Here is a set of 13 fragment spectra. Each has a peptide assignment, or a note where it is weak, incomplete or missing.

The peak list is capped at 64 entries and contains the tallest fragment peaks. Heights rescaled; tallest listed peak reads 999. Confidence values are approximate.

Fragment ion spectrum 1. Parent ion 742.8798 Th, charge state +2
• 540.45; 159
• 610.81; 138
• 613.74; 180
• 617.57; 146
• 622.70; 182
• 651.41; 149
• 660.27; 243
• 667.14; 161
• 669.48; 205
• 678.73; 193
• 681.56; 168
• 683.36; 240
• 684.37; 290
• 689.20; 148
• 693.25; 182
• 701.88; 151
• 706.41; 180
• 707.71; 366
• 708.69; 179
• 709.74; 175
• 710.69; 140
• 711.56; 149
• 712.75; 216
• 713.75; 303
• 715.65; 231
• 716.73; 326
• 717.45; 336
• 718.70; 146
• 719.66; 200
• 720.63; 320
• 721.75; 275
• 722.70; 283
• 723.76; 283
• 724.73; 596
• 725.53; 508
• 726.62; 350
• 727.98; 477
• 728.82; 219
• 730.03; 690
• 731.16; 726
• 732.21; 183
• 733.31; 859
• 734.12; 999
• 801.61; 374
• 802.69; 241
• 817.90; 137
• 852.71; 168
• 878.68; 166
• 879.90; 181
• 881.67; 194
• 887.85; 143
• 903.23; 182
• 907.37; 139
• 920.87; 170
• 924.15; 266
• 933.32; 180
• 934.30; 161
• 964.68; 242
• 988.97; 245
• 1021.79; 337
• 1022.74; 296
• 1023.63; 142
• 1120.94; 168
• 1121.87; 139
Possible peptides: unknown
Precursor neutral mass: 1483.745 Da

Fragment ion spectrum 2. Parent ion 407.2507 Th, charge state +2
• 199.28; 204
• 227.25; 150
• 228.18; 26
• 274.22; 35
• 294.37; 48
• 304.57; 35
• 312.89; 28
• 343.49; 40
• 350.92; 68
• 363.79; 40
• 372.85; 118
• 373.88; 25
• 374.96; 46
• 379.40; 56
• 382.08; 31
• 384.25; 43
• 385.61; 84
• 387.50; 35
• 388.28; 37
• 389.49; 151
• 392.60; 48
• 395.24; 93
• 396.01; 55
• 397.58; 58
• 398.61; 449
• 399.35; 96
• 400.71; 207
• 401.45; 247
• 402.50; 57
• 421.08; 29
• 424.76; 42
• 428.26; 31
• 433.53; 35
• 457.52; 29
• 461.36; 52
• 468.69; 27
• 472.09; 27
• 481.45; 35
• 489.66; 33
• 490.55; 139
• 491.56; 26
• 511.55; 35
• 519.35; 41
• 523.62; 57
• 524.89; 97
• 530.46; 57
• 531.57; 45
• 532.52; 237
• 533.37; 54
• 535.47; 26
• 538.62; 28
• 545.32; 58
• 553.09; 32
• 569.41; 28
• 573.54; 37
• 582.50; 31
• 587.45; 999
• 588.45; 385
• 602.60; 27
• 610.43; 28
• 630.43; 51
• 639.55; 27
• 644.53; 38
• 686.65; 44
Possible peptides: {"LIGQQVR": 0.95}
PTMs: none
Formula: C35H64N12O10
Monoisotopic mass: 812.4868 Da
Mass error: +0.0 ppm
Precursor neutral mass: 812.487 Da
What each peak is:
- a2, 199.28
- b2, 227.25
- y2, 274.22
- b4-NH3, 395.24
- parent-H2O^2+, 398.61
- y4, 530.46
- y5, 587.45
- y5 iso1, 588.45
- b6, 639.55

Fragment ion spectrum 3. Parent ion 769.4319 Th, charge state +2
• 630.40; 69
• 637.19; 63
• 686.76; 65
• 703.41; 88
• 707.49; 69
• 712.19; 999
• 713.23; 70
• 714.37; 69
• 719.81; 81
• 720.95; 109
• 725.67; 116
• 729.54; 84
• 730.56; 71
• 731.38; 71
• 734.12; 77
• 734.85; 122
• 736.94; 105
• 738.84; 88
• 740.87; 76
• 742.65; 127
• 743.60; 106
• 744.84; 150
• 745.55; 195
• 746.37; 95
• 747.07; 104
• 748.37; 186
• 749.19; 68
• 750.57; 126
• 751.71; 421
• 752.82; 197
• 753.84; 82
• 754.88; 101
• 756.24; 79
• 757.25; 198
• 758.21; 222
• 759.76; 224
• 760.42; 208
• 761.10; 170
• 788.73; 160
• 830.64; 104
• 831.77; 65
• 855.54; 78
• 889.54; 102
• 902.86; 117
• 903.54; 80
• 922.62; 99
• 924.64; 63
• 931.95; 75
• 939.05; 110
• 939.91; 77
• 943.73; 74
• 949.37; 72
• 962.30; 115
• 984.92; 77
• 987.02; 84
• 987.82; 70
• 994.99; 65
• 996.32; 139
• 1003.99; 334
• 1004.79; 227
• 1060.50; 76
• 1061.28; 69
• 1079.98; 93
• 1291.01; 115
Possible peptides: unidentified
Precursor neutral mass: 1536.849 Da

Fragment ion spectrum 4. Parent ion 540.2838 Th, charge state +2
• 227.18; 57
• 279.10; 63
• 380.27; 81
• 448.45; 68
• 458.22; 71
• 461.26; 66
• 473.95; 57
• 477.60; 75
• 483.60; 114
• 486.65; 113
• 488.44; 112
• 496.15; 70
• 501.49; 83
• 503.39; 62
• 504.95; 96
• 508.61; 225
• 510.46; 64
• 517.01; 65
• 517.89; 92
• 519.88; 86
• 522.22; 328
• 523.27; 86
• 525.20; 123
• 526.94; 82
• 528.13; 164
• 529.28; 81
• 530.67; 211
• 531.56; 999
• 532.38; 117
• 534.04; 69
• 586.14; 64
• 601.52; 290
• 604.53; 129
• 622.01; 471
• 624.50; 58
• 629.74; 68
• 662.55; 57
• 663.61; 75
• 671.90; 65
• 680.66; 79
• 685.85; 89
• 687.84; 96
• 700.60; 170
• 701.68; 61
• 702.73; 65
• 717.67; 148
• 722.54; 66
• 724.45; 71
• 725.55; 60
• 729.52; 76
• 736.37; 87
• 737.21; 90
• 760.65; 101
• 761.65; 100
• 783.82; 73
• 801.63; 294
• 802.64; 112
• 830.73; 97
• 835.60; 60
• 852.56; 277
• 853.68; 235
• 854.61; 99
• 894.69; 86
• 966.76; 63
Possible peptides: {"M[+15.9949]MTVIELAR": 0.30, "MM[+15.9949]TVIELAR": 0.20}
The site of the modification is ambiguous.
Precursor neutral mass: 1078.553 Da
What each peak is for the leading candidate:
- b2, 279.10
- b3, 380.27
- b4-H2O, 461.26
- y4, 488.44
- parent-H2O^2+, 531.56
- y5, 601.52
- y6, 700.60
- y6 iso1, 701.68
- y7, 801.63
- y7 iso1, 802.64

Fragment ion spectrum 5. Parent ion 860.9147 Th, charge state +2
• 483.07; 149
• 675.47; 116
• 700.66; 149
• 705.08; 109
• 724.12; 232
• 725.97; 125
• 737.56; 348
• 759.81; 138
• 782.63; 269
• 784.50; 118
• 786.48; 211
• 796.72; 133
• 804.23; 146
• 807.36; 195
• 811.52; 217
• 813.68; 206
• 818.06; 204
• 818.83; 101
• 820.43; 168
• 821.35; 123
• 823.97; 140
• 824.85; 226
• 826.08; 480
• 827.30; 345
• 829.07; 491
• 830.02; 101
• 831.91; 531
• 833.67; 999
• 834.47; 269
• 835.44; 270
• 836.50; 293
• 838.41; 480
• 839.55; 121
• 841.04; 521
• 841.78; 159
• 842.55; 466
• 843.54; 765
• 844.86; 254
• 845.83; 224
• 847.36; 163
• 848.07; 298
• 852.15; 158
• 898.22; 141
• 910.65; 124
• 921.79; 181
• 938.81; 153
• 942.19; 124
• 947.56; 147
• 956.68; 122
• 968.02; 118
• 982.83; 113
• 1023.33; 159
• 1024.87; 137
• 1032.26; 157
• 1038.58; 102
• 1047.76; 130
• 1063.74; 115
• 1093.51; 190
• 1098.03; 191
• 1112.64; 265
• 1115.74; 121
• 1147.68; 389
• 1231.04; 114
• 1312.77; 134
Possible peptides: unknown
Precursor neutral mass: 1719.815 Da

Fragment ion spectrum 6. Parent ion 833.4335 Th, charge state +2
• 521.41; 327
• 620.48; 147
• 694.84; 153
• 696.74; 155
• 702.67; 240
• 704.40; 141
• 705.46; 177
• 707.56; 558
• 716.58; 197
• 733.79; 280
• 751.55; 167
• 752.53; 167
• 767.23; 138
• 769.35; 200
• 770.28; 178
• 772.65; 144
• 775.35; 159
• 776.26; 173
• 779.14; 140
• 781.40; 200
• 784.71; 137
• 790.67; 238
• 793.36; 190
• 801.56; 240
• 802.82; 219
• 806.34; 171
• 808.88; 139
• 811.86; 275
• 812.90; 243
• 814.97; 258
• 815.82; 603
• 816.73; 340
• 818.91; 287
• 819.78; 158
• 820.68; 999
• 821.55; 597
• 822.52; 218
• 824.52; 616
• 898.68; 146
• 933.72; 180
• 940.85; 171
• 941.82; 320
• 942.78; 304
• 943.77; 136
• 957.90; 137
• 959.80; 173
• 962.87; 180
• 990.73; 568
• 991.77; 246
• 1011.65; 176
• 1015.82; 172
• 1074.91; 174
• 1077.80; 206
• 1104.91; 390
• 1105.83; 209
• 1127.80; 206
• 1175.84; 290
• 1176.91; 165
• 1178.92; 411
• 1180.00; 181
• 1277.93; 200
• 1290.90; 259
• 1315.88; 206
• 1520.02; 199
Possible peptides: {"GSLMVTDEQLLQGFK": 0.30}
Precursor neutral mass: 1664.852 Da
What each peak is:
- b7, 704.40
- y6, 705.46
- parent-H2O^2+, 824.52
- y9, 1077.80
- y10, 1178.92
- y10 iso1, 1180.00

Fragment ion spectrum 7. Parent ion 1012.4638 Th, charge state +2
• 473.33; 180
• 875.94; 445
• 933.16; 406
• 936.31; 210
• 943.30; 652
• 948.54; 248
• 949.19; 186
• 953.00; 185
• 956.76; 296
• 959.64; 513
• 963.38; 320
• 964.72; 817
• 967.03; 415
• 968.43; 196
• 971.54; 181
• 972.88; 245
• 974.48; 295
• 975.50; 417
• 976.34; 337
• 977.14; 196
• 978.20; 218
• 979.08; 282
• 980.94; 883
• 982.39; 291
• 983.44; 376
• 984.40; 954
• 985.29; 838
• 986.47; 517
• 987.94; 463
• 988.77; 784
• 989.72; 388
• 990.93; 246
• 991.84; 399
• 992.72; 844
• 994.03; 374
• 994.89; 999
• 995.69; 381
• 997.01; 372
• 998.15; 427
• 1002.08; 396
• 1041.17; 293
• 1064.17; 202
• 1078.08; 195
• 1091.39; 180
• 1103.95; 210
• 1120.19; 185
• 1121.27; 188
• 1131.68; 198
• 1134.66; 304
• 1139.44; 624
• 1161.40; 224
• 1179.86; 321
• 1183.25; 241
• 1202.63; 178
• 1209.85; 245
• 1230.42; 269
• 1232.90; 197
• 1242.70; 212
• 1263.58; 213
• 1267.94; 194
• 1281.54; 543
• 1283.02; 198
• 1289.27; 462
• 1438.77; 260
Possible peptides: no reliable match
Precursor neutral mass: 2022.913 Da

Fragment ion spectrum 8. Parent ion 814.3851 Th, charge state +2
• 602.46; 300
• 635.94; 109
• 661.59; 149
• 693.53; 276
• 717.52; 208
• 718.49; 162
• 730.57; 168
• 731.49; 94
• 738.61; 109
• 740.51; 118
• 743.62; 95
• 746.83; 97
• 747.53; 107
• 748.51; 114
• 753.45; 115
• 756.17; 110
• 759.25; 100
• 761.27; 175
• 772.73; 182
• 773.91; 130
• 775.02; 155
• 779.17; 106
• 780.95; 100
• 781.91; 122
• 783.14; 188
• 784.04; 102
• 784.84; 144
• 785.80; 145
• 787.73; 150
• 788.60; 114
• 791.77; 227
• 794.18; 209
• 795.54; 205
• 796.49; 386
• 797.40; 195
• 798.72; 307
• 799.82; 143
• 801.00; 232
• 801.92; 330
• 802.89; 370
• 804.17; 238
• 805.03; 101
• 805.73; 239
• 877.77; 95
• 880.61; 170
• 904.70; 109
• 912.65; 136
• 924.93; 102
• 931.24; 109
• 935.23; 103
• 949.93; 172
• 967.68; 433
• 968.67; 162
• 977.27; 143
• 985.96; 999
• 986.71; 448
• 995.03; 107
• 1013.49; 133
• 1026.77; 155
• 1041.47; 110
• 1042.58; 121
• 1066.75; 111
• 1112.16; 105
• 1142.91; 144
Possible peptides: {"EIFGDVSYDPSVSGR": 0.65}
Precursor neutral mass: 1626.756 Da
What each peak is:
- y6, 602.46
- b6, 661.59
- y7, 717.52
- b7-H2O, 730.57
- b7-H2O iso1, 731.49
- b7, 748.51
- parent-H2O^2+, 805.73
- y8, 880.61
- y9, 967.68
- y9 iso1, 968.67
- y10, 1066.75

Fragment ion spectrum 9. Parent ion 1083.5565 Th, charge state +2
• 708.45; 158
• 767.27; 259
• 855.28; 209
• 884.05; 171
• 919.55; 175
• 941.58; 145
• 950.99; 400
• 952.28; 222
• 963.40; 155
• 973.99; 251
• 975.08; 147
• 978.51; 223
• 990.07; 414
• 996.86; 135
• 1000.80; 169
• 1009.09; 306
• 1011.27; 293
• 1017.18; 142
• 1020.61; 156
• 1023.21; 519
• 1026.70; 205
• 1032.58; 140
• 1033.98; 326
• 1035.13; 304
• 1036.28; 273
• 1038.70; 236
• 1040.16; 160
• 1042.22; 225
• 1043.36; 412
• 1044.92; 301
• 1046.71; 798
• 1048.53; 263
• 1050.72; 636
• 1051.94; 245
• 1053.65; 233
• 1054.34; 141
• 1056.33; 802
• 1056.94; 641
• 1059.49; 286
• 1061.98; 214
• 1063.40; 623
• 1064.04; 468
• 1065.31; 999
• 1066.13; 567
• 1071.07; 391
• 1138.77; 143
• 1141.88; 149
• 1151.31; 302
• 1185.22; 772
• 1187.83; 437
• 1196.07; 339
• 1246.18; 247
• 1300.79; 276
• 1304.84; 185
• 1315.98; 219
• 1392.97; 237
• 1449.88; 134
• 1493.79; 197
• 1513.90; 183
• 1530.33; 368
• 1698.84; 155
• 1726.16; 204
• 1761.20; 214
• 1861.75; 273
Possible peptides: no peptide assigned
Precursor neutral mass: 2165.098 Da

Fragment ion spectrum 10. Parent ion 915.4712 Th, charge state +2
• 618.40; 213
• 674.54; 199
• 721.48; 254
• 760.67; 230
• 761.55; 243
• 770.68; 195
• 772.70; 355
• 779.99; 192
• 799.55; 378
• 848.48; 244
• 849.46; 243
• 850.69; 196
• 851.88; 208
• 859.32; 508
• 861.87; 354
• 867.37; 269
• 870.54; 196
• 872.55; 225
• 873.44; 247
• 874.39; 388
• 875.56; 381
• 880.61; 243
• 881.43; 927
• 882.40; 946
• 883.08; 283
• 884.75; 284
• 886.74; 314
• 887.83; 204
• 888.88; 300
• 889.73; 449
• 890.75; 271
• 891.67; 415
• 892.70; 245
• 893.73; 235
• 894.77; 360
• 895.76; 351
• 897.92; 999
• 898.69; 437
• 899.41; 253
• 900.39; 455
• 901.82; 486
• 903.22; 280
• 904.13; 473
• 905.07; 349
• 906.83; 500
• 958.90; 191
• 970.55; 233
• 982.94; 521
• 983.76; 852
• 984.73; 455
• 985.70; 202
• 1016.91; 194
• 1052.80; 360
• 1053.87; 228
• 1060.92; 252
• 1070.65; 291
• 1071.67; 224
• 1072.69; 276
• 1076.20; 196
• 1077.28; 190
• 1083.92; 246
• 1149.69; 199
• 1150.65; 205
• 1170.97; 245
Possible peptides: {"IPYYLQYEPQSTSLK": 0.40}
Precursor neutral mass: 1828.928 Da
What each peak is:
- y8, 889.73
- y8 iso1, 890.75
- parent-H2O^2+, 906.83
- b8, 1070.65
- b8 iso1, 1071.67
- b9-NH3, 1150.65

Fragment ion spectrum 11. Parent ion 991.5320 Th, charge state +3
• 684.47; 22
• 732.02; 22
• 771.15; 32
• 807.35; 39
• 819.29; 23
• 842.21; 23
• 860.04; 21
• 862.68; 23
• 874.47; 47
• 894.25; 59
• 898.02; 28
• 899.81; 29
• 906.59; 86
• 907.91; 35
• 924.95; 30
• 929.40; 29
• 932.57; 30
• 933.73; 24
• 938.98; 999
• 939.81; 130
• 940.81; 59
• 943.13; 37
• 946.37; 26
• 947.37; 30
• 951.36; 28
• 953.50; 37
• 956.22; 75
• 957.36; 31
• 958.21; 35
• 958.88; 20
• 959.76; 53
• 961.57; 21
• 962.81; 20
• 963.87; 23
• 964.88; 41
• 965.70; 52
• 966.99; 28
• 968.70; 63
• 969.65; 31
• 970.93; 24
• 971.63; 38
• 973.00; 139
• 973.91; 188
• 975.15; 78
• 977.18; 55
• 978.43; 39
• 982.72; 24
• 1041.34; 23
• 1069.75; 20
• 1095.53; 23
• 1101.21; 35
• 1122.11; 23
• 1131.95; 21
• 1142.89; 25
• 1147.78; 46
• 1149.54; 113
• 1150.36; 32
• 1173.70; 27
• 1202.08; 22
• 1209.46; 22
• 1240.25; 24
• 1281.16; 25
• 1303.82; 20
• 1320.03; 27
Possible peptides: unassigned
Precursor neutral mass: 2971.574 Da

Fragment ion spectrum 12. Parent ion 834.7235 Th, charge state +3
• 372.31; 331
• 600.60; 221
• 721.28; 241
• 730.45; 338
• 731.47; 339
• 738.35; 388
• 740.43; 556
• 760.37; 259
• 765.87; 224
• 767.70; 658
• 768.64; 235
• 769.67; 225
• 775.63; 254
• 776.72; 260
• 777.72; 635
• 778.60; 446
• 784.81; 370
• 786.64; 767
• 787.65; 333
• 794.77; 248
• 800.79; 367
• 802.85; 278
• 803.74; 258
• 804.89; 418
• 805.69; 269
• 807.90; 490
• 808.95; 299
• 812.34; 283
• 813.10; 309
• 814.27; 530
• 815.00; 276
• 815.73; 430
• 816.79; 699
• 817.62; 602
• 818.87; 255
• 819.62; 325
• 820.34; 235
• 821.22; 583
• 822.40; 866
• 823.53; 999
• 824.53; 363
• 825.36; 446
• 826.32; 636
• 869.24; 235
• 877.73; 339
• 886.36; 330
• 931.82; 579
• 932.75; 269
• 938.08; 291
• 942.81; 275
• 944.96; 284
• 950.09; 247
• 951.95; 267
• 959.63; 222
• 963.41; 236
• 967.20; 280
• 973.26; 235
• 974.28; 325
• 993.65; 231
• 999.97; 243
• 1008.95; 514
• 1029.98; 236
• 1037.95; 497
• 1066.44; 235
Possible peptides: unknown
Precursor neutral mass: 2501.149 Da

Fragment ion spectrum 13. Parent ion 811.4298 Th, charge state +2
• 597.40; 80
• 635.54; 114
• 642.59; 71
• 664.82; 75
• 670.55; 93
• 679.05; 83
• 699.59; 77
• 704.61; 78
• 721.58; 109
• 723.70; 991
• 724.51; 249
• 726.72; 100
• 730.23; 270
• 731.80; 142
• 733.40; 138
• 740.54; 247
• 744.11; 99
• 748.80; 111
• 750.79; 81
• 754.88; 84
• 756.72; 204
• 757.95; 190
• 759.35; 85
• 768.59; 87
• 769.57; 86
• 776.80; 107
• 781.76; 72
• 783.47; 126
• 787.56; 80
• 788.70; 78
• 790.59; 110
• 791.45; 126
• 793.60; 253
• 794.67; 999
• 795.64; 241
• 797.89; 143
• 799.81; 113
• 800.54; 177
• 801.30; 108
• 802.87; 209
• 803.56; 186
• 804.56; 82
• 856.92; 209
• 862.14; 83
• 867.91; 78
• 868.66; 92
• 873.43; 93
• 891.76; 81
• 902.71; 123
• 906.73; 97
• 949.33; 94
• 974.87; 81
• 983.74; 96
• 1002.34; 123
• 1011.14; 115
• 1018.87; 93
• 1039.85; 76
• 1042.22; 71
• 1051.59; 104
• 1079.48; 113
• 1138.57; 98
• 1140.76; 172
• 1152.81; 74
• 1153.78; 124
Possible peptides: not identified
Precursor neutral mass: 1620.845 Da

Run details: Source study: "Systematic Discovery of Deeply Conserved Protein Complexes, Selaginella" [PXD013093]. The sample was prepared from Selaginella moellendorffii. The peptides result from digestion with trypsin. Tandem mass spectra were obtained on Orbitrap Fusion Lumos. Fragments were measured at unit resolution, so match them within 0.5 m/z.